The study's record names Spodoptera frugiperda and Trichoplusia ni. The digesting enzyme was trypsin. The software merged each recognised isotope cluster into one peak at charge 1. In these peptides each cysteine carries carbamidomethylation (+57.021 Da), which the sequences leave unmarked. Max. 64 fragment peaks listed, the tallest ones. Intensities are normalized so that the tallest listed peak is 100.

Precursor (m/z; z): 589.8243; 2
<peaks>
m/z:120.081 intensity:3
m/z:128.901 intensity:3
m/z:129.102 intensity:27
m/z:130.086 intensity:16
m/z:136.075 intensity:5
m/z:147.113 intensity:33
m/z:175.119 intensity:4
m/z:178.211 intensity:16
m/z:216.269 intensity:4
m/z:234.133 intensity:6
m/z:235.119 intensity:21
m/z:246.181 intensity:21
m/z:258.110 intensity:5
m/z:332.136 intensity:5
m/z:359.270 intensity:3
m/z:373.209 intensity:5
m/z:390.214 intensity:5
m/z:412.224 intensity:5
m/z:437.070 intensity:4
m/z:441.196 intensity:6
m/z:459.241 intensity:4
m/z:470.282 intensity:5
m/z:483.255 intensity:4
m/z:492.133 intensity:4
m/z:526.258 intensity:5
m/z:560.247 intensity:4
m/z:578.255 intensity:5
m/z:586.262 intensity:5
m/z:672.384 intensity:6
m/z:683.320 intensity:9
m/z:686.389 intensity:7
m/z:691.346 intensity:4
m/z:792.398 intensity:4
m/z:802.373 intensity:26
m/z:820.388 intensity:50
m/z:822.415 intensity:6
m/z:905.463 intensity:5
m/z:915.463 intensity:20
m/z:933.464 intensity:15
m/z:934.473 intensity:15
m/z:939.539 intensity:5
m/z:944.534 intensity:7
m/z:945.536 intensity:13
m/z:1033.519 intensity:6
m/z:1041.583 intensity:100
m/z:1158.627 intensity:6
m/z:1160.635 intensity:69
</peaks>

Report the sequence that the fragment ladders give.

Neutral precursor mass: 1177.634 Da, from m/z 589.8243 at charge 2+.

From the C-terminus, the y series, with water plus one proton (19.018) as its origin:
y1 147.113: +128.095 = K
y2 246.181: +99.068 = V
y3 359.270: +113.089 = L/I
y 944.534: +585.264 = an open gap
y 1041.583: +97.049 = P
Remainder from the last y ion to MH+: 137.06 = H

For the b series, read from the N-terminus and start from a proton (1.007):
b2 235.119: +234.112 = possibly A + Y, or F + S, or H + P (order not shown)
b 578.255: +343.136 = an open gap
b 691.346: +113.091 = L/I
b 820.388: +129.042 = E
b 933.464: +113.076 = L/I
Whole peptide (MH+, less water) minus the last b ion: 227.17 = possibly K + V (order not shown)

Result: HP[343.136]LELVK, incomplete where a mass is shown. Any L could be I.

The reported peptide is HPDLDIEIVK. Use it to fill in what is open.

DLD weighs 343.138, for the gap of 343.136.
The whole peptide comes to 1177.634 Da, against 1177.634 measured.

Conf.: 99%
Fragment ions: 147.113 = y1 +K | 246.181 = y2 +V | 359.270 = y3 +I | 944.534 = y8 | 1041.583 = y9 +P | 235.119 = b2 +HP | 578.255 = b5 +DLD | 691.346 = b6 +I | 820.388 = b7 +E | 933.464 = b8 +I | 129.102 = y1-H2O | 130.086 = y1-NH3 | 332.136 = b3-H2O | 560.247 = b5-H2O | 802.373 = b7-H2O | 915.463 = b8-H2O | 441.196 = int(PDLD) | 934.473 = b8+i